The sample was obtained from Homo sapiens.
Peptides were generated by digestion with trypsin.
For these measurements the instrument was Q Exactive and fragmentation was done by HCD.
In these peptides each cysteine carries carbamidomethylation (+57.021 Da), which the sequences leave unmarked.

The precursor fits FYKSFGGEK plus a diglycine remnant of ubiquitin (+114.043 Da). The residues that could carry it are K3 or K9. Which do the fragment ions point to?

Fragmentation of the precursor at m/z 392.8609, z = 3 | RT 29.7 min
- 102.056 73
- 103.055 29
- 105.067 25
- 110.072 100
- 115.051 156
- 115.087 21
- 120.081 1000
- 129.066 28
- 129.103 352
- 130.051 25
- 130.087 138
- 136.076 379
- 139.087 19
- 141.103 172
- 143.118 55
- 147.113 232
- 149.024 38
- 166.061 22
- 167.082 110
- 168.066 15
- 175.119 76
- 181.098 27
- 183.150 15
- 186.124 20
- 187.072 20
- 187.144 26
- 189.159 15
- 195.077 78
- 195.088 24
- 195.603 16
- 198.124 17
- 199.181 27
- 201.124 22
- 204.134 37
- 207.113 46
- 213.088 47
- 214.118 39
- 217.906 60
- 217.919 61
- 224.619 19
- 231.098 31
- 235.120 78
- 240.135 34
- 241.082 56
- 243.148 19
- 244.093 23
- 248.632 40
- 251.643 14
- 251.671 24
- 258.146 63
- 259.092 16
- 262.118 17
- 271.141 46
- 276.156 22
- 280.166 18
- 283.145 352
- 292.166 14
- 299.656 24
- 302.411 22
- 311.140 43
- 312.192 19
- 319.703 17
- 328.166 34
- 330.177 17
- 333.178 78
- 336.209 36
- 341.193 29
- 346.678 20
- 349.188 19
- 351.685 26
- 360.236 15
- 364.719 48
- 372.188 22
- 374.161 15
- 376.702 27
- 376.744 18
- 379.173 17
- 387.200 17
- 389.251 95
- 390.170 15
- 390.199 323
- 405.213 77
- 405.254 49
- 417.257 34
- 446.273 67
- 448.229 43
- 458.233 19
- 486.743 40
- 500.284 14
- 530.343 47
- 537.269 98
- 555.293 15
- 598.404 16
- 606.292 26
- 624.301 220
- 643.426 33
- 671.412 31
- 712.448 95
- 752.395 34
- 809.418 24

It sits on K3: FYK[GG]SFGGEK. Fits K3, not K9: y1 at 147.113, y5 at 537.269 and y6 at 624.301.

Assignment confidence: very high
Assignments: 102.056 = Imm-E, 115.051 = internal GG, 120.081 = Imm-F, 129.103 = y1-H2O, 130.087 = y1-NH3, 136.076 = Imm-Y, 147.113 = y1, 187.072 = internal GE, 195.603 = y4++, 244.093 = internal GGE, 258.146 = y2-H2O, 262.118 = internal FGG, 276.156 = y2, 283.145 = a2, 311.140 = b2, 330.177 = internal K[GG]S, 333.178 = y3, 372.188 = y4-H2O, 390.199 = y4, 537.269 = y5, 606.292 = y6-H2O, 624.301 = y6